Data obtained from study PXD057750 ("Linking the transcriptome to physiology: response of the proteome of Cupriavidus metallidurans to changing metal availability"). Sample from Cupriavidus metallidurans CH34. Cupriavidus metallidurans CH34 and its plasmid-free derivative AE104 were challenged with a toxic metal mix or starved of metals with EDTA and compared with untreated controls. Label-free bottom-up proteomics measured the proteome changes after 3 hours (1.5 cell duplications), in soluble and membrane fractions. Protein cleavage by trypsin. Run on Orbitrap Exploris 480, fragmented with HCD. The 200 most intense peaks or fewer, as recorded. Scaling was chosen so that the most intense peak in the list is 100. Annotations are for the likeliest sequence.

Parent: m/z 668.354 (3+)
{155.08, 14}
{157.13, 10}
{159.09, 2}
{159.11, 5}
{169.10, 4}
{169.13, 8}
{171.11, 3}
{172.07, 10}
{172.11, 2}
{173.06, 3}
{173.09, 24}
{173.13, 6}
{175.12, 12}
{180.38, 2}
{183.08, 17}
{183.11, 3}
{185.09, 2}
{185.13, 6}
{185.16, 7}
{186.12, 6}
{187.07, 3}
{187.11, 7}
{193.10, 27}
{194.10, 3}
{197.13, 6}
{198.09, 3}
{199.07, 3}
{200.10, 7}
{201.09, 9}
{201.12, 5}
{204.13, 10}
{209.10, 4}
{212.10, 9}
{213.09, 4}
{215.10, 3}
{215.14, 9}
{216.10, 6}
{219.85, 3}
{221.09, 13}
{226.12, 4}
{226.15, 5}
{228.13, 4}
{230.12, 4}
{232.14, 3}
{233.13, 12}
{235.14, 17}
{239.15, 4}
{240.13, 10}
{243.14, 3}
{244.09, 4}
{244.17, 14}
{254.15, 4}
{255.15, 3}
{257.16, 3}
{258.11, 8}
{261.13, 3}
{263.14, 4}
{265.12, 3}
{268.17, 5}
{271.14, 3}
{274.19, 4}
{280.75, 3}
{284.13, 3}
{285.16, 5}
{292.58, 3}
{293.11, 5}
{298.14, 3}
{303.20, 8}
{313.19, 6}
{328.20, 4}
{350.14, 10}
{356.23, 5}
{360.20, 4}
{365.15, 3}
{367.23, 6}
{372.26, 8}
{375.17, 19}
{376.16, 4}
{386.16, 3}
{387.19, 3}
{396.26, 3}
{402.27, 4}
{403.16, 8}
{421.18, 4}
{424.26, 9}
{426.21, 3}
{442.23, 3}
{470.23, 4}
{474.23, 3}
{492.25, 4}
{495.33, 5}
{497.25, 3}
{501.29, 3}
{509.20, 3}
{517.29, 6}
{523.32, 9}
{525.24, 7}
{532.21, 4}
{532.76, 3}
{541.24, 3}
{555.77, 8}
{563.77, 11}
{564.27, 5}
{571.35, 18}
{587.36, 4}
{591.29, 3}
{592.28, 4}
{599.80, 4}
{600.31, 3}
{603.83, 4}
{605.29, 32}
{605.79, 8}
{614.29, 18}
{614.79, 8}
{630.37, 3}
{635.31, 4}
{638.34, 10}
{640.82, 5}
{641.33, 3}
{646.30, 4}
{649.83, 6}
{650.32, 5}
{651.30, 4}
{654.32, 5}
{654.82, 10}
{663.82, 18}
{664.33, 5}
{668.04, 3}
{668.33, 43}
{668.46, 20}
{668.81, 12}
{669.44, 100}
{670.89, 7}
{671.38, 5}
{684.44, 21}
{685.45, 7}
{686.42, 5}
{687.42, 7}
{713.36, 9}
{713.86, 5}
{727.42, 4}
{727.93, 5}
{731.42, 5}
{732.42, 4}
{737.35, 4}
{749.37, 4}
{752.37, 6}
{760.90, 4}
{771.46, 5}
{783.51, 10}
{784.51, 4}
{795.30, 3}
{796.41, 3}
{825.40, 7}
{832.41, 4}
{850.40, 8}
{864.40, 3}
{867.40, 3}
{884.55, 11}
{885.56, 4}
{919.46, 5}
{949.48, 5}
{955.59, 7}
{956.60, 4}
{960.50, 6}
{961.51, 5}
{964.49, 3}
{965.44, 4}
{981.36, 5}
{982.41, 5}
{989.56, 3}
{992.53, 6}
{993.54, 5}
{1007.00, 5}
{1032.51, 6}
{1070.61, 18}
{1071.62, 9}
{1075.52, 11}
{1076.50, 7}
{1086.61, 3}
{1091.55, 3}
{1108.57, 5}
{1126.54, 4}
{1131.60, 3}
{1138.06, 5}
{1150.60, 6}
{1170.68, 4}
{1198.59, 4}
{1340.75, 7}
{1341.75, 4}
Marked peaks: y2 at 244.17, y3 at 372.26, y5 at 571.35, y6 at 684.44, y7 at 783.51, y8 at 884.55, y9 at 955.59, y10 at 1070.61, y13 at 1340.75, y13^2 at 670.89, y14^2 at 727.42, b2 at 201.09, b3 at 258.11, y2-H2O at 226.15, b2-H2O at 183.08, b4-H2O at 403.16, b5-H2O at 532.21, a2 at 173.09, a3 at 230.12, int(GNV) at 271.14, int(IGN) at 285.16, int(IAQ) at 313.19, int(AQK) at 328.20, int(GYE) at 350.14, int(VDAT) at 387.19, y13^2+i at 671.38, y6+i at 685.45, y14^2+i at 727.93, y7+i at 784.51, y8+i at 885.56, y9+i at 956.60, y10+i at 1071.62, y13+i at 1341.75
Top hit: EAGYEIGNVDATVIAQKPK - 0.99
PTMs: none
Chemical formula: C88H143N23O30
Explained intensity: 21%
Bonds covered: 12 of 18
Protein: 2-C-methyl-D-erythritol 2,4-cyclodiphosphate synthase (ispF, Q1LLZ4)
Position in protein: 91-109
Organism: Cupriavidus metallidurans